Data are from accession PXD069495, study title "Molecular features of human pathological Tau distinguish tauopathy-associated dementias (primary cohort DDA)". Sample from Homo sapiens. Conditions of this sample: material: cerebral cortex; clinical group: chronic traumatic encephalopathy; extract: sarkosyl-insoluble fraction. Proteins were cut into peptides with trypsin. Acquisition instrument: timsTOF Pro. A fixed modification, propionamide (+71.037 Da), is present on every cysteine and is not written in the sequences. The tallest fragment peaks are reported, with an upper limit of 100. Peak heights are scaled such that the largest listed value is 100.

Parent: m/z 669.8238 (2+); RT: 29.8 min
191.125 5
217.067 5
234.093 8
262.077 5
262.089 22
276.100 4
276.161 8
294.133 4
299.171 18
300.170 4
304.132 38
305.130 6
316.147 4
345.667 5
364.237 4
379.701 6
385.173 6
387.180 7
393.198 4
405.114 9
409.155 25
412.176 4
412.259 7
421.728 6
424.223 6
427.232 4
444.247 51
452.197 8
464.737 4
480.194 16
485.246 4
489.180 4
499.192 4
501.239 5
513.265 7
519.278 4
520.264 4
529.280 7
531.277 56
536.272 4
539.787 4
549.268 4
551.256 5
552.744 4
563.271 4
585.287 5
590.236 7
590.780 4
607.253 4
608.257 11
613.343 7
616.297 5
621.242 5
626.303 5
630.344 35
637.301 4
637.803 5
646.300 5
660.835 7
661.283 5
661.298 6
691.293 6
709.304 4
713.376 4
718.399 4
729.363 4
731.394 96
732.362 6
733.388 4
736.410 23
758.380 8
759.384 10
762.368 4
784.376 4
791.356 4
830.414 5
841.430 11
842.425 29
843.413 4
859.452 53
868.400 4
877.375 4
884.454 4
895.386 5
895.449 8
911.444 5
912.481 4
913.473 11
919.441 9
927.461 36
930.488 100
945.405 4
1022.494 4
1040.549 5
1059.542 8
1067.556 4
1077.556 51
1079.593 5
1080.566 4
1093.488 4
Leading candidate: SCFAQTVSPAEK (confidence 0.99)
Modified residues: only the fixed ones
Theoretical neutral mass: 1337.6286 Da
Matched intensity: 60%
Organism: Homo sapiens
Neutral mass: 1337.633 Da
Order not shown by the fragments: P9-A10, E11-K12
Labelled peaks:
ion	m/z
y9	930.488
y7	731.394
y5	531.277
y8	859.452
y4	444.247
y10	1077.556
y6	630.344
y8-NH3	842.425
b3	409.155
b2	262.089
b4	480.194
b5	608.257
y8-H2O	841.430
y9-NH3	913.473
a2	234.093
a4	452.197
y10-H2O	1059.542
y2	276.161
y5-H2O	513.265
b5-H2O	590.236
parent-NH3++	661.298
b6-H2O	691.293
SPAE internal	385.173
y11++	626.303
b8	895.386
y7-H2O	713.376
b8-H2O	877.375
y9-H2O	912.481
b6	709.304